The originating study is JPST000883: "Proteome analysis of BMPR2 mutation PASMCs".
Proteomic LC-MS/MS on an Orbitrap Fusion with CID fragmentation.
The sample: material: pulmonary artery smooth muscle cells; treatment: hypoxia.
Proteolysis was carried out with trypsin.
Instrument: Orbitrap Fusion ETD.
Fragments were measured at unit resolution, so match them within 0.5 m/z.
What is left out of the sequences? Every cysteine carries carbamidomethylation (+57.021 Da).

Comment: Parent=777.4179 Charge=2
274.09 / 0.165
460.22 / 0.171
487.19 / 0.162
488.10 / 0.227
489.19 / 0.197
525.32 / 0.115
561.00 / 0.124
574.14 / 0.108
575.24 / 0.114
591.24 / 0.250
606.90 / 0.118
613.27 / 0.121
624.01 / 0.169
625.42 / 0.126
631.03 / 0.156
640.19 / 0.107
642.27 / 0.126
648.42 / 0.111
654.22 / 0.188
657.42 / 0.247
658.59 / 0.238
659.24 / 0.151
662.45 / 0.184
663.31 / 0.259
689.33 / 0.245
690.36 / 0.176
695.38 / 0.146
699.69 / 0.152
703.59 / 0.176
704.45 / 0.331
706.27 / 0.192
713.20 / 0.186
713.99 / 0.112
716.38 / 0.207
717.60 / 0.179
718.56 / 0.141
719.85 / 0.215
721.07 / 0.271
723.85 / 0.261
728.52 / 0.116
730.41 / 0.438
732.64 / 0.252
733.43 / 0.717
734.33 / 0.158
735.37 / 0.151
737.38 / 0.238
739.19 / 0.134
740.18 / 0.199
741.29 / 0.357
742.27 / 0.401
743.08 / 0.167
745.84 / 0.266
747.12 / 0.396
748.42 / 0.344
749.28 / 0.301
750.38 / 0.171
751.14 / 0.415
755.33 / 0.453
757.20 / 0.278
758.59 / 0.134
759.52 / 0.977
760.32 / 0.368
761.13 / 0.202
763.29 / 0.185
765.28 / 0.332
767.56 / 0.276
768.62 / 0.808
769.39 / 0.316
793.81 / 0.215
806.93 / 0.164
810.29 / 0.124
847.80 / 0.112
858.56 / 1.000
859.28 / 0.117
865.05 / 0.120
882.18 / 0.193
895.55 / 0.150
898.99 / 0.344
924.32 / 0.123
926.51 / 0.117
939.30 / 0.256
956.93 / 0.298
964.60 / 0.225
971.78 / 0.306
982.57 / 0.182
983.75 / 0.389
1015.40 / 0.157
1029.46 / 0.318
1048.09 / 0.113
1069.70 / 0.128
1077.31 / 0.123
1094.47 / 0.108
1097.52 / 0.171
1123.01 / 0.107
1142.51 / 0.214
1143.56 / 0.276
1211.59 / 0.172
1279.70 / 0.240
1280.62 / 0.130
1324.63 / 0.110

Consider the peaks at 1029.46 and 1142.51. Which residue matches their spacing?
The residue matching the gap of 113.05 is leucine or isoleucine (L/I), residue mass 113.08.

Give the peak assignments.
768.62 parent-H2O++, 704.45 b12++, 1029.46 b9, 1279.70 b11, 1142.51 b10, 654.22 y5, 982.57 y8, 1211.59 y10, 1097.52 y9, 659.24 b6, 895.55 y7, 1280.62 b11 13C, 642.27 b6-NH3, 525.32 y4, 1324.63 y11

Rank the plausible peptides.
- TQLNDSLKEIHQK	high

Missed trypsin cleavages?
Yes, 1; the enzyme did not cut after K8.